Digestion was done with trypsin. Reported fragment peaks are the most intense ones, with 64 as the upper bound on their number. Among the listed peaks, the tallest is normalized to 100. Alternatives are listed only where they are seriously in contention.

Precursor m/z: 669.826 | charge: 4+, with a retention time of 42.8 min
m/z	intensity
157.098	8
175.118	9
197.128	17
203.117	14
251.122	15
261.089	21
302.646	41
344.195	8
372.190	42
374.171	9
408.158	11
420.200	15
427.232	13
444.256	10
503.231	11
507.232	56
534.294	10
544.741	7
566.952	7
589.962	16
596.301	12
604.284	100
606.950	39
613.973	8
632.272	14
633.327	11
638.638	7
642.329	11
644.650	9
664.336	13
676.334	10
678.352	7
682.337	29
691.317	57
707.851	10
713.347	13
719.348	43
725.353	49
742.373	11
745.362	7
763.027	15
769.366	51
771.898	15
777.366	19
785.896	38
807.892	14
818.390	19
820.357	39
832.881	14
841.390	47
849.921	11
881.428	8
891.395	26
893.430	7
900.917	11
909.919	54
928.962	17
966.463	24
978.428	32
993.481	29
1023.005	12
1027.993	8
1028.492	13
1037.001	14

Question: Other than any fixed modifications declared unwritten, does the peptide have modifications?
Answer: Yes. Present: cyclisation to pyroglutamate on the N-terminus.

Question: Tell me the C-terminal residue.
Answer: Arginine, symbol R.

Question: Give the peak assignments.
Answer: y1 175.118 | y3 420.200 | y4 507.232 | y5 604.284 | y5++ 302.646 | y6 691.317 | y7 820.357 | y8 891.395 | y9 978.428 | y14++ 777.366 | y15++ 841.390 | y16++ 909.919 | y16+++ 606.950 | y17++ 966.463 | y17+++ 644.650 | y18++ 1023.005 | y18+++ 682.337 | y19+++ 725.353 | b3 372.190 | b4 503.231 | b5 632.272 | b6 745.362 | b13++ 785.896 | b14++ 849.921 | b14+++ 566.952 | b16++ 928.962 | b17++ 993.481 | b18++ 1037.001 | y10-H2O++ 544.741 | y15-NH3++ 832.881 | y16-H2O++ 900.917 | b18-H2O++ 1027.993 | b18-NH3++ 1028.492 | a2 197.128 | a3 344.195 | internal ME 261.089 | internal MEL 374.171 | internal FME 408.158

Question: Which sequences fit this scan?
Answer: [Gln->pyro-Glu]-QLFMELLHQRPGHQSAESPSMNR (0.99)

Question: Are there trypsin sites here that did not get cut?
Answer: No, none.

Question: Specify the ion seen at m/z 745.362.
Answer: The ion b6 accounts for m/z 745.362: the first 6 residues (QLFMEL), charge 1+.